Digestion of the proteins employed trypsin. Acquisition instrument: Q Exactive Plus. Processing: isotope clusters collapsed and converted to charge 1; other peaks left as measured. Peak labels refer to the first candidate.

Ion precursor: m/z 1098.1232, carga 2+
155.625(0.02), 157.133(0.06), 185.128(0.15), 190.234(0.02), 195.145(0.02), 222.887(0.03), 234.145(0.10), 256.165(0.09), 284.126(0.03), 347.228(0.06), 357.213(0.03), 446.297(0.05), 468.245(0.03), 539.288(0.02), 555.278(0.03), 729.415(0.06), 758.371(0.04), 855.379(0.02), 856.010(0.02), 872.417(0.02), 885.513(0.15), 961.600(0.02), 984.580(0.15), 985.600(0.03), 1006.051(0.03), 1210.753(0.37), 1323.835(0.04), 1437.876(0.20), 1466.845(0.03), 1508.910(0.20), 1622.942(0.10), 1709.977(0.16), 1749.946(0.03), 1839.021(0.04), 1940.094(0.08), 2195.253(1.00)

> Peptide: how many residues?
Length: 21 residues.

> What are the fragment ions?
234.145: y2 +SK, 347.228: y3 +L, 446.297: y4 +V, 729.415: y7 +GPE, 885.513: y8 +R, 984.580: y9 +V, 1210.753: y11 +II, 1323.835: y12 +I, 1437.876: y13 +N, 1508.910: y14 +A, 1622.942: y15 +N, 1709.977: y16 +S, 1839.021: y17 +E, 1940.094: y18 +T, 1006.051: y19^2+ +A, 185.128: b2 +AL, 256.165: b3 +A, 357.213: b4 +T, 758.371: b8, 872.417: b9 +N, 1466.845: b14, 1749.946: b17 +GPE, 468.245: b5-H2O, 555.278: b6-H2O, 855.379: b9-NH3, 157.133: a2, 284.126: internal GPE

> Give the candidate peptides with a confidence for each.
ALATESNANIIIVRGPEVLSK - very high